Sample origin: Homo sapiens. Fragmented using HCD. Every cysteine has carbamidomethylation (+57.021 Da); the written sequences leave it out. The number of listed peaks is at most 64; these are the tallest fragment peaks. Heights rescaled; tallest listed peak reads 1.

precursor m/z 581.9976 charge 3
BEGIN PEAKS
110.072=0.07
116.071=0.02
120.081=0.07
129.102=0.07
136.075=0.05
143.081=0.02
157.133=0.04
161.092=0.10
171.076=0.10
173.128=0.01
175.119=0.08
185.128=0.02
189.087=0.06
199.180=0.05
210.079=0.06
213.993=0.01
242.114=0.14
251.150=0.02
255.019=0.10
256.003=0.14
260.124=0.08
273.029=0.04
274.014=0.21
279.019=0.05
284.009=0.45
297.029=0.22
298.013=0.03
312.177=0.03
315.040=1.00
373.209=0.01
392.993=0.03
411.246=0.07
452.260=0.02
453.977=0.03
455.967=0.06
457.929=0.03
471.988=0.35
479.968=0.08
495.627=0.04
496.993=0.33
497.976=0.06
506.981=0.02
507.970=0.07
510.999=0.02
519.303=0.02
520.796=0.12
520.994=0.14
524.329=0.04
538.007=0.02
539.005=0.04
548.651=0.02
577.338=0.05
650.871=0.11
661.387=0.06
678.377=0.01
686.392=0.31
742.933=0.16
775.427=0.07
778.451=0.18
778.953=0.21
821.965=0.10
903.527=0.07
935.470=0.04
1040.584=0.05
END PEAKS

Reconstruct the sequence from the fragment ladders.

The neutral mass of the precursor (m/z 581.9976, 3+) is 1742.971 Da.

From the C-terminus, the y series, with water plus one proton (19.018) as its origin:
y1 175.119: +156.101 = R
y2 312.177: +137.058 = H
y3 411.246: +99.069 = V
y4 524.329: +113.083 = L/I
y5 661.387: +137.058 = H
y6 775.427: +114.040 = N
y7 903.527: +128.100 = K
y8 1040.584: +137.057 = H
MH+ minus the last y ion: 703.39 = a gap, left open

In the b series, reading runs from the N-terminus and begins at a proton (1.007):
b2 189.087: +188.080 = perhaps G + M, or S + T (order unknown)
b3 260.124: +71.037 = A
b4 373.209: +113.085 = L/I

From b 373.209, y 1040.584 and the neutral mass: 331.19 = a gap, left open

Result: <gap 188.080>AL<gap 331.19>HKNHLVHR, incomplete where a mass is shown. I and L are not distinguished.

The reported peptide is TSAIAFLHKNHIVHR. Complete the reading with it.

The gap of 188.080 is TS, calculated 188.080.
The gap of 331.19 is AFL, calculated 331.190.
Whole peptide: calculated 1742.969 Da, measured 1742.971.

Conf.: 0.99
Matched peaks: 110.072 -> imm. H | 120.081 -> imm. F | 161.092 -> a2 | 171.076 -> b2-H2O | 175.119 -> y1 | 189.087 -> b2 | 242.114 -> b3-H2O | 260.124 -> b3 | 312.177 -> y2 | 373.209 -> b4 | 411.246 -> y3 | 495.627 -> y12+++ | 519.303 -> y13+++ | 520.796 -> y8++ | 524.329 -> y4 | 577.338 -> y9++ | 650.871 -> y10++ | 661.387 -> y5 | 686.392 -> y11++ | 742.933 -> y12++ | 775.427 -> y6 | 778.451 -> y13++ | 778.953 -> y13++ isotope | 821.965 -> y14++ | 903.527 -> y7 | 1040.584 -> y8